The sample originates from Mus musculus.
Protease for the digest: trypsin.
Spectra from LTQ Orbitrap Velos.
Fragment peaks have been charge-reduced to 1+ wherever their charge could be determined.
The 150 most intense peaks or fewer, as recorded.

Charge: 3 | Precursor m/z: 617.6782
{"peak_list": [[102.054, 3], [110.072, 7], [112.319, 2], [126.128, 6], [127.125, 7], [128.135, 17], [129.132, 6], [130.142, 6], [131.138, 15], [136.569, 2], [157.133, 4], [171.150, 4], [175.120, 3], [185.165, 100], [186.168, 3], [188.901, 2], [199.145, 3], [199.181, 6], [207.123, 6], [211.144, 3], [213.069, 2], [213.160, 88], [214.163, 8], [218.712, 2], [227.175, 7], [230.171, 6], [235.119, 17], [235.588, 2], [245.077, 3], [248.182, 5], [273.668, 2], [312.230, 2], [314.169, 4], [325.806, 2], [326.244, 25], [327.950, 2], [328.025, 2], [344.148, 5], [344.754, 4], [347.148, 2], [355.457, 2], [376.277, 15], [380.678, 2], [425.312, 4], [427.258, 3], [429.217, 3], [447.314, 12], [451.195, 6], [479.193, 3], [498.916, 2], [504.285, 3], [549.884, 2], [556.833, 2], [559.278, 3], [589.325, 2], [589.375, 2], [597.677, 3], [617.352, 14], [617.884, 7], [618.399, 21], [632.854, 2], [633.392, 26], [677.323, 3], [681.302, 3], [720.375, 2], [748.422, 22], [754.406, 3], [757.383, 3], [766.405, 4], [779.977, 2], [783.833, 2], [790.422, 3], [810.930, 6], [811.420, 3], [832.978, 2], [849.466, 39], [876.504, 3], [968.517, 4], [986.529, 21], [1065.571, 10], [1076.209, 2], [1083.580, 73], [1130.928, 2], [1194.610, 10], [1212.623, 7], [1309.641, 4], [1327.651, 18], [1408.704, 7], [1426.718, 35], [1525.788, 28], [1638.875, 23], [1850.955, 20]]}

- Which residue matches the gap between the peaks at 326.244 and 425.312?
  The spacing of 99.068 matches valine (V), whose residue mass is 99.068.

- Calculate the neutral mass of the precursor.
  The m/z less the proton mass (1.00728), all multiplied by 3, is 1850.013 Da.

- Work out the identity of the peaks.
  376.28 = y1+, 447.31 = y2+, 633.39 = y3+, 748.42 = y4+, 849.47 = y5+, 986.53 = y6+, 1083.58 = y7+, 1212.62 = y8+, 1327.65 = y9+, 1426.72 = y10+, 1525.79 = y11+, 1638.88 = y12+, 213.16 = b2+, 326.24 = b3+, 425.31 = b4+, 968.52 = y6-H2O+, 1065.57 = y7-H2O+, 1194.61 = y8-H2O+, 1309.64 = y9-H2O+, 1408.70 = y10-H2O+, 810.93 = y12-H2O++, 811.42 = y12-NH3++, 185.17 = a2+, 171.15 = internal-VV-CO, 199.15 = internal-VV, 199.18 = internal-LL-CO, 207.12 = internal-PH-CO, 227.18 = internal-LL, 235.12 = internal-PH, 245.08 = internal-DE, 312.23 = internal-LVV, 344.15 = internal-VDE, 427.26 = internal-LVVD, 451.20 = internal-PHTD, 479.19 = internal-DEPH, 102.05 = imm. E, 110.07 = imm. H, 230.17 = cleaved tag, 126.13 = reporter ion, 127.13 = reporter ion, 128.14 = reporter ion, 129.13 = reporter ion, 130.14 = reporter ion, 131.14 = reporter ion, 186.17 = a2+ isotope, 214.16 = b2+ isotope

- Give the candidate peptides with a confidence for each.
  #1 VLLVVDEPHTDWAK(+229.16): 99%

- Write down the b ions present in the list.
  b2, b3 and b4.

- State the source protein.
  Synapsin-2 (Syn2, Q64332), residues 116 to 129.